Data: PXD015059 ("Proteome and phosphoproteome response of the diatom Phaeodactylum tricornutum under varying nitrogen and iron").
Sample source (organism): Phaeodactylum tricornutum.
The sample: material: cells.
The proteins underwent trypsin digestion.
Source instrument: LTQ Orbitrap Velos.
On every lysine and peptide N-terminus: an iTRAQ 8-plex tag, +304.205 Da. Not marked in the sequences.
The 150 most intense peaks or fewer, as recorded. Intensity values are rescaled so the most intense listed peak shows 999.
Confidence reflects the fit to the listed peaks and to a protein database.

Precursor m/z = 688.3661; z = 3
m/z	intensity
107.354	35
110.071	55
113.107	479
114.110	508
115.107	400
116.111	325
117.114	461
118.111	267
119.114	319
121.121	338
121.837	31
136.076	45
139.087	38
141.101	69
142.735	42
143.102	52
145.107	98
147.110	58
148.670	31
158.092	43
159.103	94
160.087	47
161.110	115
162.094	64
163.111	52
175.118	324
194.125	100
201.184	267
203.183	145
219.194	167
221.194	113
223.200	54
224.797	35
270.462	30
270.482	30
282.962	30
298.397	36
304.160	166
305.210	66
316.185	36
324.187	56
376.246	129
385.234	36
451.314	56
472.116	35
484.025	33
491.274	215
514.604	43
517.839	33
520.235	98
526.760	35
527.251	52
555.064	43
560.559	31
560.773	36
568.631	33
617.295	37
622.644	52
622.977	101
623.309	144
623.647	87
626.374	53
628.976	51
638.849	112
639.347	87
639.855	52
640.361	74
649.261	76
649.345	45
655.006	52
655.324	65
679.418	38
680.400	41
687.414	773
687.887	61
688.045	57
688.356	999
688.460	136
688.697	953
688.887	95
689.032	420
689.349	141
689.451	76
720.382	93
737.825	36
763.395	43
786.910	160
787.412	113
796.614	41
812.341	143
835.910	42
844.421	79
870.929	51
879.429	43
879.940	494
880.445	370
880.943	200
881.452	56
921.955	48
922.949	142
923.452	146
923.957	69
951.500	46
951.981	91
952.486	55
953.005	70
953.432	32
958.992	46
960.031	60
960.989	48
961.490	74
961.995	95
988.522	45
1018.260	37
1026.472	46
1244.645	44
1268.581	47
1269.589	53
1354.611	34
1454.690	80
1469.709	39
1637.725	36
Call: ADGTAVKYESEER [0.99]
Elemental formula: C74[13C]14H143N23[15N]2O31
Theoretical neutral mass: 2062.0792 Da
Mass error: -1.3 ppm
Cleavages seen: 9 of 12
From protein: Thioredoxin domain-containing protein (PTTT1_LOCUS42980, A0A8J9TVJ6)
Species: Phaeodactylum tricornutum
Measured neutral mass: 2062.076 Da
Marked peaks: {"114.11": "tag reporter", "113.11": "tag reporter", "117.11": "tag reporter", "115.11": "tag reporter", "121.12": "tag reporter", "116.11": "tag reporter", "175.12": "y1", "119.11": "tag reporter", "118.11": "tag reporter", "491.27": "b2", "304.16": "y2", "786.91": "y11^2+", "812.34": "y6", "376.25": "b1", "787.41": "y11^2+ M+1", "520.24": "y4", "720.38": "b5", "844.42": "y12^2+", "305.21": "whole tag", "626.37": "b7^2+", "136.08": "imm. Y", "649.35": "b4", "1244.65": "y7", "158.09": "y1-NH3", "835.91": "y12-NH3^2+"}